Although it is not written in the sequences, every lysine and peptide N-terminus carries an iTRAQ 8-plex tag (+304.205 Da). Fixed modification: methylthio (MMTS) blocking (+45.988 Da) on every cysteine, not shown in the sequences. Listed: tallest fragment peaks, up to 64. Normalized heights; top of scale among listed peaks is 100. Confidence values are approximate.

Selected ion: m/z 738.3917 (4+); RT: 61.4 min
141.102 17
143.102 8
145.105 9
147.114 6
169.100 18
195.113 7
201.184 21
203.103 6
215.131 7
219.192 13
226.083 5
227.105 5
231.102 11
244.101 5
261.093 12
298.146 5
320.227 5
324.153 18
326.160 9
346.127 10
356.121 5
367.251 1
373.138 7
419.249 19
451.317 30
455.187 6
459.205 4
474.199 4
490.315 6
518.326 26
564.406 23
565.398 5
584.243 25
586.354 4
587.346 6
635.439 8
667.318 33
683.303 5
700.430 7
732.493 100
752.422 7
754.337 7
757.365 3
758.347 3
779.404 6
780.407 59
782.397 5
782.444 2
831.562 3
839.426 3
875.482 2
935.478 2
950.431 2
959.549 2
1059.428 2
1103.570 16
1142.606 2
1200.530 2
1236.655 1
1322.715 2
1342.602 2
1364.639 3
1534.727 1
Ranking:
1) NVCLPPEMEVALTEDQVPALK, probability 99%
Molecular formula: C115[13C]14H216N30[15N]2O39S3 | Theoretical neutral mass: 2949.5475 Da | Mass error: -3.3 ppm | Cleavages seen: 10 of 20 | Protein match: Microtubule-associated protein 4 (MAP4, P27816) | Protein positions: 533-553 | Species: Homo sapiens | Observed mass: 2949.538 Da | Order taken from the database: P5-E7, M8-Q16
Ions assigned:
141.102 17 ?
143.102 8 ?
145.105 9 ?
147.114 6 ?
169.100 18 ?
195.113 7 internal-PP
201.184 21 ?
203.103 6 ?
215.131 7 ?
219.192 13 ?
226.083 5 ?
227.105 5 ?
231.102 11 ?
244.101 5 ?
261.093 12 ?
298.146 5 ?
320.227 5 ?
324.153 18 internal-PPE
326.160 9 ?
346.127 10 internal-TED
356.121 5 ?
367.251 1 ?
373.138 7 internal-EDQ
419.249 19 b1
451.317 30 y1
455.187 6 ?
459.205 4 ?
474.199 4 ?
490.315 6 ?
518.326 26 b2
564.406 23 y2
565.398 5 ?
584.243 25 internal-PPEME
586.354 4 ?
587.346 6 ?
635.439 8 y3
667.318 33 b3
683.303 5 internal-PPEMEV
700.430 7 ?
732.493 100 y4
752.422 7 ?
754.337 7 ?
757.365 3 ?
758.347 3 ?
779.404 6 ?
780.407 59 b4
782.397 5 ?
782.444 2 ?
831.562 3 y5
839.426 3 ?
875.482 2 ?
935.478 2 ?
950.431 2 ?
959.549 2 ?
1059.428 2 ?
1103.570 16 b7
1142.606 2 y18^2+
1200.530 2 ?
1236.655 1 ?
1322.715 2 ?
1342.602 2 ?
1364.639 3 ?
1534.727 1 ?

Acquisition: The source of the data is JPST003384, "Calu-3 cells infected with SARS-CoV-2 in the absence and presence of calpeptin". The sample was obtained from Homo sapiens. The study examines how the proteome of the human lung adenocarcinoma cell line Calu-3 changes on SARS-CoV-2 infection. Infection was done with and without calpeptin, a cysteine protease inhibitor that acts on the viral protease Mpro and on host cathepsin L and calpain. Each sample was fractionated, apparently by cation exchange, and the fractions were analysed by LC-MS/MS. Recorded for this sample: strain: Calu-3; material: cells. Proteins were proteolysed with trypsin. Note that the instrument was TripleTOF 5600.